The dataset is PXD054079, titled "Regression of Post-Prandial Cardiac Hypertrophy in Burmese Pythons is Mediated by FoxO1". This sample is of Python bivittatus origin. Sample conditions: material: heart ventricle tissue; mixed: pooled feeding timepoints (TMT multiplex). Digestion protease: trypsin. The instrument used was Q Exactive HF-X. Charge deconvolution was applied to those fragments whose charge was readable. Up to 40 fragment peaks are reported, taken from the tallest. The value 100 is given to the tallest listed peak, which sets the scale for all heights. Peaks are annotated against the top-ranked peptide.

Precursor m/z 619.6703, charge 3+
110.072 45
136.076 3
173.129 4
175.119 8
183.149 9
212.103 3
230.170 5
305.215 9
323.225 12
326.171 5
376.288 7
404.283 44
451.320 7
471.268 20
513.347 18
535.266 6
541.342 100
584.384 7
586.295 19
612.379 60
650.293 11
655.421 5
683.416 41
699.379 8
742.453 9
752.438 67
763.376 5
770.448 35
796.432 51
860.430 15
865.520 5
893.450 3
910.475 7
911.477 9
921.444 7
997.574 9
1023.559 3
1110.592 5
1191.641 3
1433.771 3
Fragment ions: 110.072 = immonium H | 175.119 = y1 | 212.103 = internal-NP | 305.215 = whole tag | 326.171 = internal-PID | 376.288 = a1 | 404.283 = b1 | 471.268 = y4-CH4SO | 513.347 = a2 | 535.266 = y4 | 541.342 = b2 | 584.384 = a3 | 586.295 = y5-CH4SO | 612.379 = b3 | 650.293 = y5 | 655.421 = a4 | 683.416 = b4 | 699.379 = y6-CH4SO | 742.453 = a5 | 752.438 = b5-H2O | 763.376 = y6 | 770.448 = b5 | 796.432 = y7-CH4SO | 860.430 = y7 | 865.520 = b6-H2O | 910.475 = y8-CH4SO | 997.574 = b7 | 1023.559 = y9-CH4SO | 1110.592 = y10-CH4SO
Assignment: [TMTpro]-VHAASLNPIDVNM[Oxidation]R
Posterior probability: 99%
Modified residues: a TMTpro tag on the N-terminus and oxidation on M13 | Precursor error: -0.4 ppm | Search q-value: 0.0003 | Protein's organism: Python bivittatus | Observed mass: 1855.989 Da | Order not fixed by the main ion series: L6-N7, V11-M13